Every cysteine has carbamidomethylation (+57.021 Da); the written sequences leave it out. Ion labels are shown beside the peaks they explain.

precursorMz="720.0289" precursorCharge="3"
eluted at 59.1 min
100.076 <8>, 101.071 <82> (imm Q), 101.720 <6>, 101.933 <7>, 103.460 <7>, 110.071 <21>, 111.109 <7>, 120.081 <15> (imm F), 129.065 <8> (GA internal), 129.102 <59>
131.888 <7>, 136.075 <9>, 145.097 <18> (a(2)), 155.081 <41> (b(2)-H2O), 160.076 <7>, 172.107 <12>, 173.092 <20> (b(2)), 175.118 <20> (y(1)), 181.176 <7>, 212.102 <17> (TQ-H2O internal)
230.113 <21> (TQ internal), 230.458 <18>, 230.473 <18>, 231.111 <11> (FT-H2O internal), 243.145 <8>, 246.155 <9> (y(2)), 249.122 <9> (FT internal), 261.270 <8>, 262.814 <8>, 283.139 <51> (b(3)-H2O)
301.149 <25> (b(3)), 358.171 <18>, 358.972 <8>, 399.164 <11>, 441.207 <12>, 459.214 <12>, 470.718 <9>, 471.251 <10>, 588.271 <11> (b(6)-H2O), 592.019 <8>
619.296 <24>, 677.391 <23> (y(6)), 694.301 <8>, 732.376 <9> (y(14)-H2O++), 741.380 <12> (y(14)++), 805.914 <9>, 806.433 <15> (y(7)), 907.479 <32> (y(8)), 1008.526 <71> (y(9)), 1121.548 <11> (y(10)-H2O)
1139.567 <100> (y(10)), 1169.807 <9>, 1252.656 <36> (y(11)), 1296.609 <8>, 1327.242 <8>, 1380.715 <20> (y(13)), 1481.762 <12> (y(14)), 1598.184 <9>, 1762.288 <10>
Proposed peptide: ATQFTGATGAIMTTETTKTAR
Est. probability: 99%
Runners-up: n/a
Molecular formula: C90H152N26O33S; Monoisotopic mass: 2157.0736 Da; Precursor mass error: -4.0 ppm; Matched intensity: 64%; Cleavages seen: 12 of 20; From protein: Desmoglein-2 (DSG2, Q14126); Location: 729-749; Taxon: Homo sapiens; Measured neutral mass: 2157.065 Da; Stretches of unproven order: A1-T2, F4-A7, G9-A10, T16-T19

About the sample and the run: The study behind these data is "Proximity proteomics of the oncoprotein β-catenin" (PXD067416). Sample source (organism): Homo sapiens. Conditions of this sample: strain: HEK293T; material: cells, streptavidin pull-down of biotinylated proteins; treatment: biotin; dose: 500 µM biotin; time: 3 h biotin labelling; medium: DMEM with 10% fetal bovine serum. Protease: trypsin. Tandem mass spectra were obtained on LTQ Orbitrap Velos by means of HCD fragmentation.